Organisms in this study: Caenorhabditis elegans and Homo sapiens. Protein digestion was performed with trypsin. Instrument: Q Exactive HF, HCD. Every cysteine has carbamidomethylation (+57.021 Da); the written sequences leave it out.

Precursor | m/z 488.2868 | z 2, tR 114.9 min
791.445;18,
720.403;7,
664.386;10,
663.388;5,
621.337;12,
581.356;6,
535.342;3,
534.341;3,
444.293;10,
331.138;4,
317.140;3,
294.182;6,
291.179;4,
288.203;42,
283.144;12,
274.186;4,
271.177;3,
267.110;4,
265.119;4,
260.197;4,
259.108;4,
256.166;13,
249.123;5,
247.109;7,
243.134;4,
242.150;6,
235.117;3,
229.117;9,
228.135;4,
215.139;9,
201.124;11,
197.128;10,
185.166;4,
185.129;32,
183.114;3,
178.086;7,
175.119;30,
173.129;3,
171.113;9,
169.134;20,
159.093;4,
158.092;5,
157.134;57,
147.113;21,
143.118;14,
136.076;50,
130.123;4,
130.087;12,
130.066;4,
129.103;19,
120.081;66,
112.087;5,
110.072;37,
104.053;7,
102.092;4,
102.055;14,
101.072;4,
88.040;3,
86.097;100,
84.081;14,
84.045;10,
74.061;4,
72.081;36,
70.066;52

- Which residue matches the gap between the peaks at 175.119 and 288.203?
  The match is leucine or isoleucine (L/I): gap 113.084, residue mass 113.084.

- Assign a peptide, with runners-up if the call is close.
  AIAVAFDIR (0.99)

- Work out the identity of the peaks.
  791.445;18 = y7,
720.403;7 = y6,
664.386;10 = none,
663.388;5 = none,
621.337;12 = y5,
581.356;6 = none,
535.342;3 = none,
534.341;3 = none,
444.293;10 = none,
331.138;4 = none,
317.140;3 = none,
294.182;6 = none,
291.179;4 = none,
288.203;42 = y2,
283.144;12 = none,
274.186;4 = none,
271.177;3 = y2-NH3,
267.110;4 = none,
265.119;4 = none,
260.197;4 = none,
259.108;4 = none,
256.166;13 = b3,
249.123;5 = none,
247.109;7 = none,
243.134;4 = none,
242.150;6 = internal AVA,
235.117;3 = none,
229.117;9 = internal DI,
228.135;4 = none,
215.139;9 = none,
201.124;11 = internal DI-CO,
197.128;10 = none,
185.166;4 = none,
185.129;32 = b2,
183.114;3 = none,
178.086;7 = none,
175.119;30 = y1,
173.129;3 = none,
171.113;9 = internal AV,
169.134;20 = none,
159.093;4 = none,
158.092;5 = y1-NH3,
157.134;57 = a2,
147.113;21 = none,
143.118;14 = internal AV-CO,
136.076;50 = none,
130.123;4 = none,
130.087;12 = none,
130.066;4 = none,
129.103;19 = none,
120.081;66 = imm. F,
112.087;5 = imm. R-NH3,
110.072;37 = none,
104.053;7 = none,
102.092;4 = none,
102.055;14 = none,
101.072;4 = none,
88.040;3 = imm. D,
86.097;100 = imm. L/I,
84.081;14 = none,
84.045;10 = none,
74.061;4 = none,
72.081;36 = imm. V,
70.066;52 = none

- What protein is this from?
  Protein kinase domain-containing protein (hpo-11, G5ED17, Caenorhabditis elegans), residues 583 to 591; it is shared, with other genes numbering 1.

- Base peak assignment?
  That peak, m/z 86.097, is imm. L/I: the immonium ion of leucine or isoleucine.

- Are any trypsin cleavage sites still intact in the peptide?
  Missed cleavages: none.

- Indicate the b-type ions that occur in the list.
  b2 and b3.